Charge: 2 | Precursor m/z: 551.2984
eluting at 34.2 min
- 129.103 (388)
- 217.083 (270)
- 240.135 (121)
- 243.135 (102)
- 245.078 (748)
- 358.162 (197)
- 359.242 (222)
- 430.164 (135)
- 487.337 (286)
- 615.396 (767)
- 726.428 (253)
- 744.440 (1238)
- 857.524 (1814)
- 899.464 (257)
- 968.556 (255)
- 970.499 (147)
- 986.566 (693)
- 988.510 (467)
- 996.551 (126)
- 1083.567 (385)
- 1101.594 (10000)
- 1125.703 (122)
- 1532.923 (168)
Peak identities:
  359.242 y3
  487.337 y4
  615.396 y5
  744.440 y6
  857.524 y7
  986.566 y8
  245.078 b2
  358.162 b3
  899.464 b7
  970.499 b8
  726.428 y6-H2O
  968.556 y8-H2O
  217.083 a2
  1101.594 precursor
Call: DELEQKRAL, firm, 99%
Modifications: none | Precursor error: -0.3 ppm | Matched intensity: 89% | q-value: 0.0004 | Measured neutral mass: 1100.582 Da | Order not shown by the fragments: none

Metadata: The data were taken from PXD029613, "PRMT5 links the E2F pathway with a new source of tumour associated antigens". Source species: Homo sapiens. The sample: strain: HCT116; material: colon cancer cells. Keep in mind that nobody digested this sample with a protease before measuring it. Acquisition instrument: Orbitrap Fusion Lumos.